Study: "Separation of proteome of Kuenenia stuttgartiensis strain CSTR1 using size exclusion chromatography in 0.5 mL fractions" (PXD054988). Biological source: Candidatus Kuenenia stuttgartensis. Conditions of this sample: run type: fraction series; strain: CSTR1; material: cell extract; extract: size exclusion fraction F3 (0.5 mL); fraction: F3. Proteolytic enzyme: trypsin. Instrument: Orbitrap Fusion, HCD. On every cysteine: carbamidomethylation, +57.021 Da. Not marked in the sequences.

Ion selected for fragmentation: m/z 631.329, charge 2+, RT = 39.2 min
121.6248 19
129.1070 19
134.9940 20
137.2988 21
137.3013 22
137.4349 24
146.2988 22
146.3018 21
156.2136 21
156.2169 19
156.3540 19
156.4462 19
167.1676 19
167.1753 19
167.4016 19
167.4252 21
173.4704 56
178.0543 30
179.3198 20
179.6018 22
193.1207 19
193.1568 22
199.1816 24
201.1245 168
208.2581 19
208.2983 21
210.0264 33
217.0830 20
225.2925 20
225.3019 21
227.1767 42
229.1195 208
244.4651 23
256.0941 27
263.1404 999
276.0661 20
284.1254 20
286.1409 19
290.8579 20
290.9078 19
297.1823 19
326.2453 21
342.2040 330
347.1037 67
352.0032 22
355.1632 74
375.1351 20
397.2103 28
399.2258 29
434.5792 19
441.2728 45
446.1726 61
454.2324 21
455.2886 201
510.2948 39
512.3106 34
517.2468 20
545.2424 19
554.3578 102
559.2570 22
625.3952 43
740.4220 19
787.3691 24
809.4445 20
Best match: DILLVADCVPF, 99%
PTMs: only the fixed ones; Elemental formula: C58H92N12O17S; Theoretical neutral mass: 1260.6424 Da; Explained intensity: 67%; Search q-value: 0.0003; Observed mass: 1260.643 Da; Peptide ends: one end was not made by the enzyme; Order taken from the database: D1-I2, C8-V9, P10-F11
Ion assignments: internal IL-CO 199.1816, a2 201.1245, internal IL 227.1767, b2 229.1195, y2 263.1404, internal DC 276.0661, internal VAD 286.1409, internal LLV 326.2453, b3 342.2040, internal ADC 347.1037, internal DCV 375.1351, internal LVAD 399.2258, internal VADC 446.1726, b4 455.2886, b5 554.3578, b6 625.3952, b7 740.4220